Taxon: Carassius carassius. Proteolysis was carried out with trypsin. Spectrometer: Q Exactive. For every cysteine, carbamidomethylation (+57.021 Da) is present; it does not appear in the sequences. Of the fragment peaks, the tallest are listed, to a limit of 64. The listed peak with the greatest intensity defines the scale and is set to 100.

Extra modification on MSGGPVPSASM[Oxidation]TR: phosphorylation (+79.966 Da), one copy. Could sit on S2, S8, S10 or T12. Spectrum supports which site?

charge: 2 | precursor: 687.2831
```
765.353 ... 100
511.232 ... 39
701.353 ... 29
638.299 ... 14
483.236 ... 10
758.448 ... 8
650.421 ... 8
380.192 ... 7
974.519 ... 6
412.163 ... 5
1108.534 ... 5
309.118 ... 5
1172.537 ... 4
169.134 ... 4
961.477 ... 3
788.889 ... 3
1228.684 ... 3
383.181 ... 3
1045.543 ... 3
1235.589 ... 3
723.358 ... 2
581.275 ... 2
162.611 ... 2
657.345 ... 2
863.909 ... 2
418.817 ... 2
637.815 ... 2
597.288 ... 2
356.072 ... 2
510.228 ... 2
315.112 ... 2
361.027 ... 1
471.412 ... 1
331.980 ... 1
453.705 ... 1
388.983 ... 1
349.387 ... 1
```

Evidence: y7++ at 383.181, y7 at 765.353 and y9 at 961.477. Fits S2. Does not fit S8. Take y7++ at 383.181, y7 at 765.353 and y9 at 961.477: this evidence fits S2 and not S10. Judged by y7++ at 383.181, y7 at 765.353 and y9 at 961.477, the fit is to S2 and not to T12. Modified at S2: MS[Phospho]GGPVPSASM[Oxidation]TR.

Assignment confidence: 99%
Annotation:
ion	m/z
b4-H3PO4	315.112
b3	356.072
y7++	383.181
b5-H3PO4	412.163
y4	510.228
b6-H3PO4	511.232
y5	581.275
parent-H3PO4++	638.299
y7-CH4SO	701.353
y7	765.353
y9	961.477